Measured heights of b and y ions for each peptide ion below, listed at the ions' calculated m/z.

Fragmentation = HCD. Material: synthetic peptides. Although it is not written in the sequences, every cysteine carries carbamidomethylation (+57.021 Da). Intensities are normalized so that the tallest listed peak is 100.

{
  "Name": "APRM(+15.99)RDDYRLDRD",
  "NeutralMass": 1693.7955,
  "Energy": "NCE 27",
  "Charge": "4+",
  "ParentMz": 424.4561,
  "ions": [[290.1459, 2, "y2"], [372.1845, 2, "b6++"], [405.1729, 2, "y3"], [419.2143, 100, "y6++"], [429.6980, 40, "b7++"], [476.7278, 3, "y7++"], [518.2569, 2, "y4"]]
}

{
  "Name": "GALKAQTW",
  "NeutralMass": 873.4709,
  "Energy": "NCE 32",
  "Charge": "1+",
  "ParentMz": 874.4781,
  "ions": [[205.0972, 7, "y1"], [242.1499, 21, "b3"], [306.1448, 13, "y2"], [370.2449, 24, "b4"], [441.2820, 100, "b5"], [569.3406, 52, "b6"], [633.3355, 34, "y5"], [670.3882, 31, "b7"], [746.4196, 8, "y6"]]
}

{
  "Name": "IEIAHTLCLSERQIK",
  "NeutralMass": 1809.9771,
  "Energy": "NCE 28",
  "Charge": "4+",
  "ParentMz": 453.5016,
  "ions": [[147.1128, 10, "y1"], [243.1339, 30, "b2"], [260.1969, 3, "y2"], [272.6819, 3, "y4++"], [282.6606, 1, "b5++"], [380.7192, 1, "y6++"], [437.2613, 1, "y7++"], [462.2504, 45, "y11+++"], [485.9294, 36, "y12+++"], [517.2766, 13, "y8++"], [523.6241, 93, "y13+++"], [555.6312, 3, "b14+++"], [566.6383, 100, "y14+++"], [573.8186, 14, "y9++"], [624.3425, 38, "y10++"], [692.8719, 22, "y11++"], [728.3904, 28, "y12++"], [760.4312, 4, "y6"], [776.4011, 4, "b13++"]]
}